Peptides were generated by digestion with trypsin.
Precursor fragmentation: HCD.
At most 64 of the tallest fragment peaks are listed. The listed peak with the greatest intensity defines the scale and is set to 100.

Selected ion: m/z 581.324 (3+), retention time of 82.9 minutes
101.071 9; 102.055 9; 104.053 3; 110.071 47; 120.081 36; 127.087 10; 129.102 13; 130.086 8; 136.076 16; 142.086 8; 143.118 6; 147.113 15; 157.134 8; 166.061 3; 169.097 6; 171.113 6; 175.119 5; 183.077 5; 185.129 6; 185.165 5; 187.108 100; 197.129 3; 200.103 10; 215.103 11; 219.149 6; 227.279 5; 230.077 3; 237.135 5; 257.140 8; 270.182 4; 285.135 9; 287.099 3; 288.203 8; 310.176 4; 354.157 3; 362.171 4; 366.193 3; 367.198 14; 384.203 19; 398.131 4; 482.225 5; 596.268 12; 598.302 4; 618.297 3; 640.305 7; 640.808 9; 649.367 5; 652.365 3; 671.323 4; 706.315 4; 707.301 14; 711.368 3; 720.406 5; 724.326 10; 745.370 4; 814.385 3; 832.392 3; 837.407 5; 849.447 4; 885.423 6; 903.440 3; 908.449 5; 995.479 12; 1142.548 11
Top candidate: AAT(-18.01)ILAEQLEAFVDLR (long shot) / AATILAE(-18.01)QLEAFVDLR (long shot)
Localization is not certain.
Measured neutral mass: 1740.950 Da
Assignments, assuming the first:
101.071 9 imm. Q; 102.055 9 imm. E; 104.053 3 ?; 110.071 47 ?; 120.081 36 imm. F; 127.087 10 ?; 129.102 13 ?; 130.086 8 ?; 136.076 16 ?; 142.086 8 ?; 143.118 6 ?; 147.113 15 ?; 157.134 8 ?; 166.061 3 ?; 169.097 6 ?; 171.113 6 ?; 175.119 5 y1; 183.077 5 ?; 185.129 6 ?; 185.165 5 ?; 187.108 100 ?; 197.129 3 ?; 200.103 10 ?; 215.103 11 ?; 219.149 6 ?; 227.279 5 ?; 230.077 3 ?; 237.135 5 ?; 257.140 8 ?; 270.182 4 ?; 285.135 9 ?; 287.099 3 ?; 288.203 8 y2; 310.176 4 ?; 354.157 3 ?; 362.171 4 ?; 366.193 3 ?; 367.198 14 ?; 384.203 19 ?; 398.131 4 ?; 482.225 5 ?; 596.268 12 ?; 598.302 4 ?; 618.297 3 ?; 640.305 7 ?; 640.808 9 ?; 649.367 5 y5; 652.365 3 b7; 671.323 4 ?; 706.315 4 ?; 707.301 14 ?; 711.368 3 ?; 720.406 5 y6; 724.326 10 ?; 745.370 4 ?; 814.385 3 ?; 832.392 3 ?; 837.407 5 ?; 849.447 4 y7; 885.423 6 ?; 903.440 3 ?; 908.449 5 ?; 995.479 12 ?; 1142.548 11 ?